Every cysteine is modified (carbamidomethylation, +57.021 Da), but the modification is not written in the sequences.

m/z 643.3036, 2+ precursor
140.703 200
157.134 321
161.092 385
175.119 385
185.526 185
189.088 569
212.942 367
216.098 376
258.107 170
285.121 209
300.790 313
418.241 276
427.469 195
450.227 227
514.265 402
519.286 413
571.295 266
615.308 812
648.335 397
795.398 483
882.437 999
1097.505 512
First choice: TSSQSFETGSVR, 0.99
Theoretical neutral mass: 1284.5946 Da
Precursor mass error: -1.5 ppm
Bond coverage: 7 of 11
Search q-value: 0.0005
Organism: Rattus norvegicus
Order not fixed by the main ion series: T1-S2, S3-Q4, G9-V11
Fragment matches:
161.092 → a2
175.119 → y1
189.088 → b2
216.098 → internal-SQ
258.107 → b3-H2O
418.241 → y4
519.286 → y5
648.335 → y6
795.398 → y7
882.437 → y8
1097.505 → y10

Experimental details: Organism of origin: Rattus norvegicus. Recorded for this sample: strain: Sprague-Dawley; material: liver; treatment: disulfiram; dose: 100 mg/kg body weight; medium: standard diet; time: 12 weeks. Digestion enzyme: trypsin. Which instrument and fragmentation? Q Exactive and HCD.